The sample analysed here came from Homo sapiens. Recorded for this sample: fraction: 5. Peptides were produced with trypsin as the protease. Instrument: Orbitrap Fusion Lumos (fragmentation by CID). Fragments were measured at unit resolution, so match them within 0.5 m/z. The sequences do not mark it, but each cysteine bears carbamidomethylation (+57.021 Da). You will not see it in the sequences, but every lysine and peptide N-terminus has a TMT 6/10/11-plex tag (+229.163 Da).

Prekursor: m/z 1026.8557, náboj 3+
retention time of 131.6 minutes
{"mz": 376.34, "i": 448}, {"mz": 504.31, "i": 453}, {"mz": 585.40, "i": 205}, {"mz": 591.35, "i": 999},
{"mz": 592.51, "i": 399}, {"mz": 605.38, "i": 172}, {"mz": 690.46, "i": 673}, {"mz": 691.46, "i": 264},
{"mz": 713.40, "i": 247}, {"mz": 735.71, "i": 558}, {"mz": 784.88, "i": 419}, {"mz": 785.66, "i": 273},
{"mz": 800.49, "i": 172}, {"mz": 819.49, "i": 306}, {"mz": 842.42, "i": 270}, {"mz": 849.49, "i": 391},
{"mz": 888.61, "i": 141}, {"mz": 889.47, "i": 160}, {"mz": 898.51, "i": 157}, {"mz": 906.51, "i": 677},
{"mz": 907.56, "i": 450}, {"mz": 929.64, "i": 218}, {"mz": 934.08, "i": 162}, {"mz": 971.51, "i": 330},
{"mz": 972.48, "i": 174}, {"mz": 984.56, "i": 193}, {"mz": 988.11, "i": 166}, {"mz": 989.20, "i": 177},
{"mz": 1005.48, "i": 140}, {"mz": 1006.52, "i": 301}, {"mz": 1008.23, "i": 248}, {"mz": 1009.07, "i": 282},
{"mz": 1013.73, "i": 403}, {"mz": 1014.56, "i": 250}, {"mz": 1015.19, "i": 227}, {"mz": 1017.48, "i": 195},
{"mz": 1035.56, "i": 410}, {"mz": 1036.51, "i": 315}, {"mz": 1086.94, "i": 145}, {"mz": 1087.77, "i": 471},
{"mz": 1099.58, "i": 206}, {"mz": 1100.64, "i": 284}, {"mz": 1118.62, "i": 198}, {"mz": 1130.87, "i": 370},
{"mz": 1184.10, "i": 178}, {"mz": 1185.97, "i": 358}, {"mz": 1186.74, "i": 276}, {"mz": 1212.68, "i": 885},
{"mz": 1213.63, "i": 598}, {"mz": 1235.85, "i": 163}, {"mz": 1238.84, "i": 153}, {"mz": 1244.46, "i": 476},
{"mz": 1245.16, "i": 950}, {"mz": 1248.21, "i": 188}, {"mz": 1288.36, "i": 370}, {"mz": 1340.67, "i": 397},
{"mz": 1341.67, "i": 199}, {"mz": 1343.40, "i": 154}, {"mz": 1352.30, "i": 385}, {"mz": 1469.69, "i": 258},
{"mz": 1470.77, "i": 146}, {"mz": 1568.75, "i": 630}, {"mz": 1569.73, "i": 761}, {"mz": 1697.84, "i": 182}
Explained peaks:
y1: 376.34
y2: 504.31
b3: 585.40
y3: 591.35
y3 isotope: 592.51
y4: 690.46
y4 isotope: 691.46
b4: 713.40
b11 2+: 784.88
y5: 819.49
b5: 842.42
b12 2+: 849.49
y6-NH3: 889.47
y6: 906.51
y6 isotope: 907.56
b13 2+: 929.64
y14 2+: 934.08
b6: 971.51
b6 isotope: 972.48
b15-H2O 2+: 1013.73
y7-H2O: 1017.48
y7: 1035.56
y7 isotope: 1036.51
b16 2+: 1086.94
b7: 1099.58
b17 2+: 1130.87
b18-H2O 2+: 1185.97
b8: 1212.68
b8 isotope: 1213.63
b19-H2O 2+: 1235.85
b19 2+: 1244.46
b20 2+: 1288.36
b9: 1340.67
b9 isotope: 1341.67
b21-H2O 2+: 1343.40
b21 2+: 1352.30
b10: 1469.69
b10 isotope: 1470.77
b11: 1568.75
b11 isotope: 1569.73
b12: 1697.84
Candidate: ELIQEEQIQEVECSVESEVSQK (very strong)
Matched intensity: 71%
Backbone bonds with an ion: 18 of 21
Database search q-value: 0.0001
Order not fixed by the main ion series: E1-I3, S14-V15